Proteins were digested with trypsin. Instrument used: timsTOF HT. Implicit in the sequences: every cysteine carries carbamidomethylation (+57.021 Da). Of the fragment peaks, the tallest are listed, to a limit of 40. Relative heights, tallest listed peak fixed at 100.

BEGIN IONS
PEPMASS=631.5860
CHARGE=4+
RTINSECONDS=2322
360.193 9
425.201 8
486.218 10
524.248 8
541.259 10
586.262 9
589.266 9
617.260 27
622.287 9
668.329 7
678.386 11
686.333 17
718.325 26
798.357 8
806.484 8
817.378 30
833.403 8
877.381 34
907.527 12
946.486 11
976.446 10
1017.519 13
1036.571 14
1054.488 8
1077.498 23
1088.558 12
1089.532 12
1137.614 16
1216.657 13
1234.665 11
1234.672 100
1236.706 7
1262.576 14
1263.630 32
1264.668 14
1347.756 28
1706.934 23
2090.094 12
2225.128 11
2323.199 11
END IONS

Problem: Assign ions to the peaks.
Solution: y6+ (678.386); y7+ (806.484); y8+ (907.527); y9+ (1036.571); y10+ (1137.614); y11+ (1234.665); y12+ (1347.756); y15+ (1706.934); y21+ (2323.199); b7+ (686.333); b8+ (817.378); b10+ (1077.498); y11-H2O+ (1216.657); b7-H2O+ (668.329); int(PYV) (360.193); int(PHHGGM) (617.260)

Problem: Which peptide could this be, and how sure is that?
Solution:
* VTPHHGGMPYVLPTETKEFLAAK (0.99)

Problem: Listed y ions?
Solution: y6, y7, y8, y9, y10, y11, y12, y15 and y21.

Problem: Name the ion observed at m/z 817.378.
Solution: What appears at m/z 817.378 is b8+, namely the first 8 residues (VTPHHGGM), charge 1+.

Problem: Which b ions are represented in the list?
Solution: b7, b8 and b10.

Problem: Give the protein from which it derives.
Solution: Dipeptidase (D1632_11860, A0A3M7L6U5), residues 363 to 385.